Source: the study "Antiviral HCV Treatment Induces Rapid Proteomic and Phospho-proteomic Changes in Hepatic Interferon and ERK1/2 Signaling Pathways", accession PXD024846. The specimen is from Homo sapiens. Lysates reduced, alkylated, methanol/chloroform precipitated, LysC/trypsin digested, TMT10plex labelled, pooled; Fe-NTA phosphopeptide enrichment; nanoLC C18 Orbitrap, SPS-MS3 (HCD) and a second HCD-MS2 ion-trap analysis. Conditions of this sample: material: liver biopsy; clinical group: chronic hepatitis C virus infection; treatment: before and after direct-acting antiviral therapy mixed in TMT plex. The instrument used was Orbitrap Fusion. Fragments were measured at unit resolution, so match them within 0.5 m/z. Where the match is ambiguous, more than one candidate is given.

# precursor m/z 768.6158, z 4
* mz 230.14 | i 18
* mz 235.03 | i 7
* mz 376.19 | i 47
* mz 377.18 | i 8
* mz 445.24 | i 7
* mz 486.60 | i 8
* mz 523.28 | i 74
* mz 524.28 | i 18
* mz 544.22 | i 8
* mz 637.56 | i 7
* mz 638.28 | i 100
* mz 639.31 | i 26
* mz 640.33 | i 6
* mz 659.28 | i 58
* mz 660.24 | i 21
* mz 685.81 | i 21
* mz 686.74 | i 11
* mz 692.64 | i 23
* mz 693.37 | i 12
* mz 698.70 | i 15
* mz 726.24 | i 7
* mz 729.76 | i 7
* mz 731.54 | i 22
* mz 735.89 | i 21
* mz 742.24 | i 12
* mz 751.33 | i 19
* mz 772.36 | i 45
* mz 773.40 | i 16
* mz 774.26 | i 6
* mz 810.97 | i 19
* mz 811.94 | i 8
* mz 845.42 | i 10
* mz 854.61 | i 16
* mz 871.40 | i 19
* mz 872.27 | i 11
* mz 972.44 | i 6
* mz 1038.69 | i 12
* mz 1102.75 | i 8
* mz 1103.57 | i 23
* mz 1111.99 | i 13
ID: (tmt)-NTVDLVTTC(cam)HIHSSS(ph)DDEIDFK(tmt)
Certainty: long shot, 35%
Other contenders: (tmt)-NTVDLVTTC(cam)HIHSS(ph)SDDEIDFK(tmt) - long shot, 30%; (tmt)-NTVDLVTTC(cam)HIHS(ph)SSDDEIDFK(tmt) - long shot, 30%
Protein: Serine/threonine-protein phosphatase 6 regulatory subunit 3 (PPP6R3, Q5H9R7); Position in protein: 511-532
Ion assignments, taking the likeliest candidate:
ion	m/z
y1	376.19
y1 isotope	377.18
b2	445.24
y2	523.28
y2 isotope	524.28
b3	544.22
y3	638.28
y3 isotope	639.31
b4	659.28
b4 isotope	660.24
b10++	685.81
y10++	726.24
b17+++	731.54
b11++	742.24
y4	751.33
b5	772.36
b5 isotope	773.40
b12++	810.97
b13-H2O++	845.42
b13++	854.61
b6	871.40
b6 isotope	872.27
b7	972.44
b18-H3PO4++	1111.99